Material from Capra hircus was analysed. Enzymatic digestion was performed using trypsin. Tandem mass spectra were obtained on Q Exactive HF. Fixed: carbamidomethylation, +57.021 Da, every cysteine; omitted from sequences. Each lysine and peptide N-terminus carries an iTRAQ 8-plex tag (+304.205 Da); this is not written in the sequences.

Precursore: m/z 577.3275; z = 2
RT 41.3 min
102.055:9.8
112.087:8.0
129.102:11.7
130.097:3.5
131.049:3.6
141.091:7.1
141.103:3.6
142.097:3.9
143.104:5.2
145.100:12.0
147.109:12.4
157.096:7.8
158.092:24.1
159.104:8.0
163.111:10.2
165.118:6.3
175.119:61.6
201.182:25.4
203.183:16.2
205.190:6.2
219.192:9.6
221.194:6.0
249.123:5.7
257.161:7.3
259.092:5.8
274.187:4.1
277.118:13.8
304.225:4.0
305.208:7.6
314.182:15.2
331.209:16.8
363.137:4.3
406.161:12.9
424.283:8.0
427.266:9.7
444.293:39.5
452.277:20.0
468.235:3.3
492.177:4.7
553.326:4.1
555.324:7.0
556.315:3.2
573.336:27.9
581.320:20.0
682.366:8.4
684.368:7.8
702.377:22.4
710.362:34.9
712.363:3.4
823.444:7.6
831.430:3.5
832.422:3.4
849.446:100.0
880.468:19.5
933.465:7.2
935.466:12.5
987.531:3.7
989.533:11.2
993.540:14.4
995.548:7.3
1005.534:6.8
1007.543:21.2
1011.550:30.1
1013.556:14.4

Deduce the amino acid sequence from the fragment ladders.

The precursor appears at m/z 577.3275 with charge 2+; its neutral mass is 1152.640 Da.

y-ion ladder, read starting at the C-terminus, from H2O plus a proton (19.018):
y1 175.119: +156.101 = R
y2 274.187: +99.068 = V
y3 331.209: +57.022 = G
y4 444.293: +113.084 = L/I
y5 573.336: +129.043 = E
y6 702.377: +129.041 = E
Step from the last y ion to MH+: 451.27 = F with the terminal +304.21

Reading from the N-terminal end, the b series starts at a proton (1.007):
b1 452.277: +451.270 = F with the terminal +304.21
b2 581.320: +129.043 = E
b3 710.362: +129.042 = E
b4 823.444: +113.082 = L/I
b5 880.468: +57.024 = G
Gap from the last b ion to MH+ - H2O: 255.17 = a gap that may be R + V (this step gives no order)

Answer: the peptide is FEELGVR, with calculated mass 1152.645 Da. Caveat: nothing in these steps tells L from I.

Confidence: 0.99
Interpreted peaks: imm. E = 102.055, imm. R-NH3 = 112.087, GV-CO internal = 129.102, GV internal = 157.096, y1-NH3 = 158.092, y1 = 175.119, y2-NH3 = 257.161, EE internal = 259.092, y2 = 274.187, y3-NH3 = 314.182, y3 = 331.209, a1 = 424.283, y4-NH3 = 427.266, y4 = 444.293, b1 = 452.277, a2 = 553.326, y5-H2O = 555.324, y5-NH3 = 556.315, y5 = 573.336, b2 = 581.320, a3 = 682.366, y6-H2O = 684.368, y6 = 702.377, b3 = 710.362, b4 = 823.444, b5 = 880.468